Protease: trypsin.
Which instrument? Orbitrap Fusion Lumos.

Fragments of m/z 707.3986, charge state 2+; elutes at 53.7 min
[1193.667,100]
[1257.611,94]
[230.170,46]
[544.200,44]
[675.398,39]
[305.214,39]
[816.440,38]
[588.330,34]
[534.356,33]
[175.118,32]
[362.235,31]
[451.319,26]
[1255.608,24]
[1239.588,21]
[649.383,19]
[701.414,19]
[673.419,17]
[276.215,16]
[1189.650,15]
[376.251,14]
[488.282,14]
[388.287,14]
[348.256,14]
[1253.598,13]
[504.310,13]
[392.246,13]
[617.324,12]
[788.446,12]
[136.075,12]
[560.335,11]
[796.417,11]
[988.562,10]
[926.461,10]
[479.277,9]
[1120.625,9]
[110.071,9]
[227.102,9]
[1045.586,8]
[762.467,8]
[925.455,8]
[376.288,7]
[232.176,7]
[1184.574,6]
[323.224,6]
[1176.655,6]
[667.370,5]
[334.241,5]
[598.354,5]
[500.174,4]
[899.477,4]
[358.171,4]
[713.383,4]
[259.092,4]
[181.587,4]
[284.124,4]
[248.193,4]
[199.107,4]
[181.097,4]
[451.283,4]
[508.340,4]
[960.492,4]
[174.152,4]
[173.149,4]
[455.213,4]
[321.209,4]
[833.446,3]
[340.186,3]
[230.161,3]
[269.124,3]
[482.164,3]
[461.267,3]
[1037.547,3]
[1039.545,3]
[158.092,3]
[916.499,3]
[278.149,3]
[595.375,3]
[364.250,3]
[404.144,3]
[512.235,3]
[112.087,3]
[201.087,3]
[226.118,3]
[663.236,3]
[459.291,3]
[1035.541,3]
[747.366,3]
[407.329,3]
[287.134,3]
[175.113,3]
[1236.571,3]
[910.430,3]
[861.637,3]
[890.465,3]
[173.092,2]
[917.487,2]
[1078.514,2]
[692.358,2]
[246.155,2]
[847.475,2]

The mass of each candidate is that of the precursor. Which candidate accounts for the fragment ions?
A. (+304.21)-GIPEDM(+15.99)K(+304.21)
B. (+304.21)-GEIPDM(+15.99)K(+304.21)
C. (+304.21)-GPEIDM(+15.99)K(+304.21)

C, i.e. (+304.21)-GPEIDM(+15.99)K(+304.21).

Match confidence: very strong
Assigned peaks:
  451.319 y1
  598.354 y2
  713.383 y3
  362.235 b1
  459.291 b2
  588.330 b3
  701.414 b4
  816.440 b5
  534.356 y2-CH4SO
  649.383 y3-CH4SO
  762.467 y4-CH4SO
  988.562 y6-CH4SO
  1035.541 y6-NH3
  899.477 b6-CH4SO
  334.241 a1
  560.335 a3
  673.419 a4
  788.446 a5
  675.398 p-CH4SO++
  305.214 cleaved tag